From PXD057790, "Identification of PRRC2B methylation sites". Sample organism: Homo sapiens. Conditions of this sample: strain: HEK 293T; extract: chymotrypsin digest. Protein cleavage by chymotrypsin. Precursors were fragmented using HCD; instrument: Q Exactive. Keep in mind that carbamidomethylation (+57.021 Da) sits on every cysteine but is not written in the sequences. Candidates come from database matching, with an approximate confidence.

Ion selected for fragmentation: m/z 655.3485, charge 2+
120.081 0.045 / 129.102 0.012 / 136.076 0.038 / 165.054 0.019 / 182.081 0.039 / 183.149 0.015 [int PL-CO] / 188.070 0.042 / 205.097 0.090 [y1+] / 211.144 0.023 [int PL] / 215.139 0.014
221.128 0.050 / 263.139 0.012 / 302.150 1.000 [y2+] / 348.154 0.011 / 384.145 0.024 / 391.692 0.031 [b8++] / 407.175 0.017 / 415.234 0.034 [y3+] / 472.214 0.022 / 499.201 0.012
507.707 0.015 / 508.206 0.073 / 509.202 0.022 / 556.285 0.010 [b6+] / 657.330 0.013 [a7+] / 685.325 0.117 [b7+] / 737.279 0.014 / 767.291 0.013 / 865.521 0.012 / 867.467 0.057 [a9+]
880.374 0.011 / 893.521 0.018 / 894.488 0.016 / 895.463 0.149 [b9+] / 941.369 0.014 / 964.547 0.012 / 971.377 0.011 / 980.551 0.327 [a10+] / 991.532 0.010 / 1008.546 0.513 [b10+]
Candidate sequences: {"DRGVGAEPLLPW": "99%"}
Mods: none | Precursor mass error: -0.1 ppm | Cleavages seen: 6 of 11 | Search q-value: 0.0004 | Source protein: 5'-3' exoribonuclease 2 (XRN2, Q9H0D6) | Protein positions: 882-893